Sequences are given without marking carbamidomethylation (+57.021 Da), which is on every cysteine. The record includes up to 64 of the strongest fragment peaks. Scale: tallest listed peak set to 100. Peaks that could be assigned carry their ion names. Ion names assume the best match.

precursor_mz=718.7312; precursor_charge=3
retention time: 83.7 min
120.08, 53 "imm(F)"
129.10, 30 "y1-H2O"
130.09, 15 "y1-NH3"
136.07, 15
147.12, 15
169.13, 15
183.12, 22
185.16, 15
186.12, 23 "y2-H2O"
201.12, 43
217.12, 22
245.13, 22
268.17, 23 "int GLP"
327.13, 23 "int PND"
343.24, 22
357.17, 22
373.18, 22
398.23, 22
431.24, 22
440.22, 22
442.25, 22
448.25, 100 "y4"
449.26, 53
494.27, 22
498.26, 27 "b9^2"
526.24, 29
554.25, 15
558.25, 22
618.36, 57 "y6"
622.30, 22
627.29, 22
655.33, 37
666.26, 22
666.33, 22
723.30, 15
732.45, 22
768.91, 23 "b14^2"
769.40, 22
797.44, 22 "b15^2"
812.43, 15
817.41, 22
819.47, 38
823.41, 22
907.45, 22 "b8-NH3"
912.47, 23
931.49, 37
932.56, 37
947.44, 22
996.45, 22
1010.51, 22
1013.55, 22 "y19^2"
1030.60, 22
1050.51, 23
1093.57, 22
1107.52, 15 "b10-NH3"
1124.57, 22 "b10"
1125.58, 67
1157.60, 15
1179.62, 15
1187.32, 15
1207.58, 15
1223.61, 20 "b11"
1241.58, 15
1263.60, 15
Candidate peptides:
1. KLPNDINEAEVISLGLPFGK (0.90)
Modified residues: none | Monoisotopic mass: 2153.1732 Da | Mass error: -0.7 ppm | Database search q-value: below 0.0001 | Neutral mass: 2153.172 Da | Residues whose order the peaks leave open: L2-A9, I12-L14, P17-K20

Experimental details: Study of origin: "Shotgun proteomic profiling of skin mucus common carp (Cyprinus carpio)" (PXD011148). Organism of origin: Cyprinus carpio. The digesting enzyme was trypsin. The experiment used TripleTOF 5600 as its mass spectrometer.